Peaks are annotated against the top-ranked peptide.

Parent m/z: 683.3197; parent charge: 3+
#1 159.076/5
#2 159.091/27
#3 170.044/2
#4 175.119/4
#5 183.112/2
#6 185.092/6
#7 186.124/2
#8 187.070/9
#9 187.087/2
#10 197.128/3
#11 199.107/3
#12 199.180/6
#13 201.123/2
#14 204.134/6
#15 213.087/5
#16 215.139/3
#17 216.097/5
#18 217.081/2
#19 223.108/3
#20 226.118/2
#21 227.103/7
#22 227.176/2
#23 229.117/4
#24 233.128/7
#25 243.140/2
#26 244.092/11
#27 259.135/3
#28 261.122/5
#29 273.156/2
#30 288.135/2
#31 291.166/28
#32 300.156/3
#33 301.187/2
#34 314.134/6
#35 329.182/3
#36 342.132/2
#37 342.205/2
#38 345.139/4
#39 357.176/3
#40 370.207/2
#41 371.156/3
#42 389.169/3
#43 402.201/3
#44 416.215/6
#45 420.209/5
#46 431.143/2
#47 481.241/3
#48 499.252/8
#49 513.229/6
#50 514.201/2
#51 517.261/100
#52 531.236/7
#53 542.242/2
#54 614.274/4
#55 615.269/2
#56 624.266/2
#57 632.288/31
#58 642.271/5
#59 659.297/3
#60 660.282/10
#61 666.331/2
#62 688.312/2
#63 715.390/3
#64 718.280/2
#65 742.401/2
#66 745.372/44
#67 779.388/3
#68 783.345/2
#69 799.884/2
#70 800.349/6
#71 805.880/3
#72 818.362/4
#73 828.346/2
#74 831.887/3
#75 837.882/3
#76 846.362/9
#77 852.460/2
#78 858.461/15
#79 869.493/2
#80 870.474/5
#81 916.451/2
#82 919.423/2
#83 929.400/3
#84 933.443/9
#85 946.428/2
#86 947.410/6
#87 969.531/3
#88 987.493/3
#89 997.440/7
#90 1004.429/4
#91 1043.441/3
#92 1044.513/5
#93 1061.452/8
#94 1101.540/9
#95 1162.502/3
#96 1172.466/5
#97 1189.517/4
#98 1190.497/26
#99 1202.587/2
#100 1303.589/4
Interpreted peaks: 159.076 -> TG internal | 159.091 -> W immonium | 185.092 -> DP-CO internal | 186.124 -> y2-H2O | 187.070 -> AD internal | 199.107 -> PE-CO internal | 199.180 -> IL-CO internal | 201.123 -> LD-CO internal | 204.134 -> y2 | 213.087 -> DP internal | 216.097 -> TGG internal | 217.081 -> ES internal | 227.103 -> PE internal | 227.176 -> IL internal | 229.117 -> LD internal | 244.092 -> GGE internal | 259.135 -> y5^2 | 273.156 -> y3-H2O | 288.135 -> WT internal | 291.166 -> y3 | 300.156 -> GEI internal | 301.187 -> b3 | 314.134 -> PES internal | 342.132 -> DPE internal | 342.205 -> ILD internal | 345.139 -> TGGE internal | 357.176 -> GGEI internal | 371.156 -> PESG internal | 402.201 -> y4-H2O | 416.215 -> b4 | 420.209 -> y4 | 431.143 -> ADN[Deamidated]E internal | 499.252 -> y5-H2O | 513.229 -> b5-H2O | 517.261 -> y5 | 531.236 -> b5 | 614.274 -> y6-H2O | 632.288 -> y6 | 642.271 -> b6-H2O | 660.282 -> b6 | 745.372 -> y7 | 818.362 -> a7 | 828.346 -> b7-H2O | 846.362 -> b7 | 858.461 -> y8 | 929.400 -> b8-H2O | 947.410 -> b8 | 987.493 -> y9 | 1004.429 -> b9 | 1043.441 -> b10-H2O | 1044.513 -> y10 | 1061.452 -> b10 | 1101.540 -> y11 | 1162.502 -> a11 | 1190.497 -> b11 | 1202.587 -> y12 | 1303.589 -> b12
Best match: KTADN[Deamidated]EWTGGEILDPESGK - 98%
Mods: deamidation on N5
Formula: C87H134N22O35
Calculated monoisotopic mass: 2046.9382 Da
Precursor mass error: -0.5 ppm
Matched intensity: 79%
Backbone bonds with an ion: 15 of 18
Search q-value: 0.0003
Protein's organism: Cupriavidus metallidurans
Precursor neutral mass: 2046.937 Da
Order taken from the database: K1-A3, G18-K19

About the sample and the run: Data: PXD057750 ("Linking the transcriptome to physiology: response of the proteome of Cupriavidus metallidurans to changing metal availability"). The sample was obtained from Cupriavidus metallidurans CH34. Sample conditions: medium: Tris-buffered mineral salt medium with sodium gluconate. The enzyme used for digestion was trypsin. Fragmentation was carried out by HCD, with Orbitrap Exploris 480 as the instrument.